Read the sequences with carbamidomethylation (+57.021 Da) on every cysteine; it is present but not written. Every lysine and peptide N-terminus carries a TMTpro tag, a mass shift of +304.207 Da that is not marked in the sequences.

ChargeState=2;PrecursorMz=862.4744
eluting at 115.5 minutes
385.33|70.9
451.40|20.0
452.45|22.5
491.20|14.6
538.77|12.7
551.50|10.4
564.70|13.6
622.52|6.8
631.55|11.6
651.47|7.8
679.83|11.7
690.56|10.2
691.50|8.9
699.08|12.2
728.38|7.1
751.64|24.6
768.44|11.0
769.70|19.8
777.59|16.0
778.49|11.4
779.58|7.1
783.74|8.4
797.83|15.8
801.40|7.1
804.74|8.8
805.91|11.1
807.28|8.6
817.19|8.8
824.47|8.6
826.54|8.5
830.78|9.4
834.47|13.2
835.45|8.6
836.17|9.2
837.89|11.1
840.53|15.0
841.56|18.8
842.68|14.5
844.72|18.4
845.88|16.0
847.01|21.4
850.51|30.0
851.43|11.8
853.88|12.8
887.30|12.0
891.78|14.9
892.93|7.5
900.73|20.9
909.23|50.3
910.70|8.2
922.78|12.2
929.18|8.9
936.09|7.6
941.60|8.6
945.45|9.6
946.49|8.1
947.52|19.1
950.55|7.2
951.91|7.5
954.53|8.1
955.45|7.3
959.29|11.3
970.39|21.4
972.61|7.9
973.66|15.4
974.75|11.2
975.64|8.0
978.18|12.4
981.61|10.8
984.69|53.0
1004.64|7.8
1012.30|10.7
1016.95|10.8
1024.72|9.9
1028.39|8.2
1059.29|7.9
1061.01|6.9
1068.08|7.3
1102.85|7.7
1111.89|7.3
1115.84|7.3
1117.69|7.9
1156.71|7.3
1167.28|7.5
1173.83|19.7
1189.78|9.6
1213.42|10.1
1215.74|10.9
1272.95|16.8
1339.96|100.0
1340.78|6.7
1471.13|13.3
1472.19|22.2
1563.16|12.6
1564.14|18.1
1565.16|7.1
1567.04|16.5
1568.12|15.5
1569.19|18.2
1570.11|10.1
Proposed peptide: FVAEVTCLDPLR - 99%
Modifications: only the fixed ones; Molecular formula: C71[13C]7H127N17[15N]2O22S; Calculated monoisotopic mass: 1722.9299 Da; Error: +2.5 ppm; Matched intensity: 27%; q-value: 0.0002; Species: Homo sapiens; Neutral mass: 1722.934 Da
Marked peaks: 385.33 is y3 | 452.45 is b1 | 551.50 is b2 | 622.52 is b3 | 751.64 is b4 | 850.51 is b5 | 851.43 is b5 M+1 | 853.88 is p-H2O^2+ | 951.91 is b6 | 973.66 is y8 | 974.75 is y8 M+1 | 1102.85 is y9 | 1111.89 is b7 | 1156.71 is y10-NH3 | 1173.83 is y10 | 1272.95 is y11 | 1339.96 is b9 | 1340.78 is b9 M+1

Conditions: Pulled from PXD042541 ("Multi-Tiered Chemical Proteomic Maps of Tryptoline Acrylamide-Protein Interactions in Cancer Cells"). Sample source (organism): Homo sapiens. Conditions of this sample: strain: Ramos; material: cells. The protease used was trypsin. For these spectra the fragmentation method was CID. MS2 resolution: low (0.5 m/z tolerance).